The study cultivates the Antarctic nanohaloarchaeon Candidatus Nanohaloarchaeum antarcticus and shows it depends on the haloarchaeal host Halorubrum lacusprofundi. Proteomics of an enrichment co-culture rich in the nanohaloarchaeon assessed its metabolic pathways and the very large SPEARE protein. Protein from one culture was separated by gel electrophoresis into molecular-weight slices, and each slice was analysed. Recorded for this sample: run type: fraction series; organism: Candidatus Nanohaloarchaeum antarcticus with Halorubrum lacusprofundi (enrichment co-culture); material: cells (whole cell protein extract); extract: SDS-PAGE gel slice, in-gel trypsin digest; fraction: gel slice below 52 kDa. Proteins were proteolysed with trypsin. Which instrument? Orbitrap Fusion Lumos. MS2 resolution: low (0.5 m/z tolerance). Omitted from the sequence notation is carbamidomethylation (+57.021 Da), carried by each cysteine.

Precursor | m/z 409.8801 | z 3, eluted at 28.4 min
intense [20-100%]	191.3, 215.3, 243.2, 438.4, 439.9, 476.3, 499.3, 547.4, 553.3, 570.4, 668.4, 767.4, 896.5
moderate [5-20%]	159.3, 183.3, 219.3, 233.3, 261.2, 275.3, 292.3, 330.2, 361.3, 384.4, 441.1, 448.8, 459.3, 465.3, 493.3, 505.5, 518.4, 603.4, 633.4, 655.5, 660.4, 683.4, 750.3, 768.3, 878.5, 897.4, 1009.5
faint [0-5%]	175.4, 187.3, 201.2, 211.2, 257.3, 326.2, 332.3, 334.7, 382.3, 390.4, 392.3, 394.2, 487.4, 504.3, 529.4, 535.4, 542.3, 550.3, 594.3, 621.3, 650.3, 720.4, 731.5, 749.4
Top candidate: AFLEVDDYKK
Estimated confidence: secure, 99%
PTMs: none | Molecular formula: C57H86N12O18 | Share of listed intensity explained: 54% | Backbone bonds with an ion: 7 of 9 | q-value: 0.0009 | Observed mass: 1226.618 Da | Order not fixed by the main ion series: A1-F2
Peak labels:
* 275.3 = y2 +KK
* 438.4 = y3 +Y
* 553.3 = y4 +D
* 668.4 = y5 +D
* 334.7 = y5^2+
* 767.4 = y6 +V
* 384.4 = y6^2+
* 896.5 = y7 +E
* 448.8 = y7^2+
* 1009.5 = y8 +L
* 505.5 = y8^2+
* 219.3 = b2 +AF
* 332.3 = b3 +L
* 257.3 = y2-H2O
* 535.4 = y4-H2O
* 650.3 = y5-H2O
* 749.4 = y6-H2O
* 878.5 = y7-H2O
* 439.9 = y7-H2O^2+
* 201.2 = b2-H2O
* 542.3 = b5-H2O
* 191.3 = a2
* 768.3 = y6 13C
* 897.4 = y7 13C